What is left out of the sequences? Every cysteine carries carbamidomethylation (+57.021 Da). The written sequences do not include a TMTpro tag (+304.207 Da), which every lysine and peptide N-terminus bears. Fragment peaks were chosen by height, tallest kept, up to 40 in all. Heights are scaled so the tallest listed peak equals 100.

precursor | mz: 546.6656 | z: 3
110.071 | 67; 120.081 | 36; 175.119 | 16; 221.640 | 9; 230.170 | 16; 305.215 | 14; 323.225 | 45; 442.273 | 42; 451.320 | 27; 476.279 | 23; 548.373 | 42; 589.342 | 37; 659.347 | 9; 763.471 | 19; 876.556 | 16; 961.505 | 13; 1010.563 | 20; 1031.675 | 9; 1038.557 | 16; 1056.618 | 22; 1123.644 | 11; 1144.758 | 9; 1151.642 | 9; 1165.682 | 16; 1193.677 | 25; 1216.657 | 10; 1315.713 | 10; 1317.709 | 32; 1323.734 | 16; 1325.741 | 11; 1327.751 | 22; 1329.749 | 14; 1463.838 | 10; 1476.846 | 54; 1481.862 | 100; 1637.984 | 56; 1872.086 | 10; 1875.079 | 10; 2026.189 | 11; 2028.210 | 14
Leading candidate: LKEGAENLR
Confidence: weak
Competing matches: IKEGAENLR (weak)
The I/L forms fit the peaks equally well.
Precursor neutral mass: 1636.975 Da
Peak annotations under the best match: y1 (175.119), y6 (659.347), precursor (1637.984), cleaved tag (305.215)

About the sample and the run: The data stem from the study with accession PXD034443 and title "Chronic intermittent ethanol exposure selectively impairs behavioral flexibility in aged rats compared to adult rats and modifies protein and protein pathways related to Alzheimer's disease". Biological source: Rattus norvegicus. The sample: material: hippocampus; time: young adult (8 weeks old at start); tmt mix: ethanol gavage and water gavage rats; fraction: 6. Proteins were digested with trypsin. Acquisition was done on Q Exactive HF.